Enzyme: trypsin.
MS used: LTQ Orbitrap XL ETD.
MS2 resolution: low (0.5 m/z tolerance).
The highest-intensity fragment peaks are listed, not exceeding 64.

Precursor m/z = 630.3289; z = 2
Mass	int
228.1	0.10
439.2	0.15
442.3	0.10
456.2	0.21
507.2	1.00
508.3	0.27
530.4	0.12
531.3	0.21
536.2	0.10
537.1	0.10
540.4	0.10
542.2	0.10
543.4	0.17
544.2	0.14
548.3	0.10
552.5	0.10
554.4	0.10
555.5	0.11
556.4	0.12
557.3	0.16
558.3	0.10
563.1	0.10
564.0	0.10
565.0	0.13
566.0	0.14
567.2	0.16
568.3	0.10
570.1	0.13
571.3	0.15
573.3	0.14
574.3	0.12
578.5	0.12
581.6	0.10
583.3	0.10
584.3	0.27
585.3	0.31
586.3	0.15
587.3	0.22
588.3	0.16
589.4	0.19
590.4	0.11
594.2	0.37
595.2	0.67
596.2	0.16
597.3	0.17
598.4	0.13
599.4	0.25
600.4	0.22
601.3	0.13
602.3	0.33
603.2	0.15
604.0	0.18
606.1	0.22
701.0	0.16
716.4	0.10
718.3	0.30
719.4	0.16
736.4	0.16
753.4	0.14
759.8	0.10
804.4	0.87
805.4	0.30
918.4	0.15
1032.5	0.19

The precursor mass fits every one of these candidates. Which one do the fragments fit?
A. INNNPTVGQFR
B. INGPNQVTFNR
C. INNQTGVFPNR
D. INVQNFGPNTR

(A)
b and y ions that find a matching peak: 9 for A, 4 for B, 5 for C and 6 for D.

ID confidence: 99%
Annotated peaks: y4 (507.2) | y7 (804.4) | y8 (918.4) | y9 (1032.5) | b2 (228.1) | b4 (456.2) | b7 (753.4) | b4-NH3 (439.2) | b5-NH3 (536.2) | y4 13C (508.3) | y7 13C (805.4)